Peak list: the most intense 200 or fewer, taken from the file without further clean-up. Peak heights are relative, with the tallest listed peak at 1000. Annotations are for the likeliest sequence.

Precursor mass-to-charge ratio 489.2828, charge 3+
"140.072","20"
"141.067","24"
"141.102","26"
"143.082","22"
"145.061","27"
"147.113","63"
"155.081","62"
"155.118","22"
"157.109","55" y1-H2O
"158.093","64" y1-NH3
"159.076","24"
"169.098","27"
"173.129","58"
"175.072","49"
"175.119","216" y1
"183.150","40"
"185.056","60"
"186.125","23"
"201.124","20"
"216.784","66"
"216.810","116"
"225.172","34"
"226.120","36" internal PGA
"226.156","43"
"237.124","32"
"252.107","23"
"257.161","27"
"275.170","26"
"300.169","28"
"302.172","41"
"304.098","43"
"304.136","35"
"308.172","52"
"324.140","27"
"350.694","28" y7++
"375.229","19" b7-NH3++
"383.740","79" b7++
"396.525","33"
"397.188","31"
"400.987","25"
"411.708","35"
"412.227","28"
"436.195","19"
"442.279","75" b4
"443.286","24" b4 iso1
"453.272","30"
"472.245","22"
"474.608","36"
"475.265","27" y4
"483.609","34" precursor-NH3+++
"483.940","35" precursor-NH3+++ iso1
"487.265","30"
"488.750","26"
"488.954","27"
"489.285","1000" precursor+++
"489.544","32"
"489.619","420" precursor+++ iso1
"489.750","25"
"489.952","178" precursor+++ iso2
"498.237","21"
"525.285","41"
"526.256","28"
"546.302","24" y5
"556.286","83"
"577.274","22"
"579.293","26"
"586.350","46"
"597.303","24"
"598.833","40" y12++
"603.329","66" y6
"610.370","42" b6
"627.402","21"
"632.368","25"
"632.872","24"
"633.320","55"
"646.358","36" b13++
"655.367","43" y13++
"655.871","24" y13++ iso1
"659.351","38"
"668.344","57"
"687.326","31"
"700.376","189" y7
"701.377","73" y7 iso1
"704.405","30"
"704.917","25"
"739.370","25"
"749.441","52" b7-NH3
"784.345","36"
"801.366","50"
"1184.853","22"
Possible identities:
1) RLATPARPGATQAR	confident, 99%
PTMs: none | Intensity explained: 56% | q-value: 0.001 | Specificity: one end was not made by the enzyme | Order not fixed by the main ion series: A3-T4, P5-A6, T11-A13

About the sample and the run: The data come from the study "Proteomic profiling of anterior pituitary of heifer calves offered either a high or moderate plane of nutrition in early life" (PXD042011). Derived from Bos taurus. Conditions of this sample: material: anterior pituitary; time: 21 weeks of age. Protein cleavage by trypsin. Fragment spectra were generated by HCD and measured on Q Exactive HF.